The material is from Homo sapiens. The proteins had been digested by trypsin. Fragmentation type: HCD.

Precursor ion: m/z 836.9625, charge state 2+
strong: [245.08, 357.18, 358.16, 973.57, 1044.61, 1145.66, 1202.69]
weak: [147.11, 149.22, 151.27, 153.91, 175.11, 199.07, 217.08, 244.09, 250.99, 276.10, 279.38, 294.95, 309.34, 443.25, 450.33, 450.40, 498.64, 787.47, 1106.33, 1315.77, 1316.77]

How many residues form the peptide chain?
16 residues.

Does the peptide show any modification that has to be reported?
Yes, the following: deamidation on N1.

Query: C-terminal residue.
Lysine, symbol K.

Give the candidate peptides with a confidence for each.
* N(+0.98)ELLGTASVNLSNVLK (0.99)

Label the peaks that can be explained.
1202.69 [y12]; 245.08 [b2]; 358.16 [b3]; 973.57 [y9]; 1044.61 [y10]; 1145.66 [y11]; 1316.77 [y13 M+1]; 217.08 [a2]; 1315.77 [y13]; 787.47 [y7]; 147.11 [y1]

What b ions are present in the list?
b2 and b3.

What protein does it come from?
NEDD4-like E3 ubiquitin-protein ligase WWP2 (WWP2, O00308), residues 93 to 108.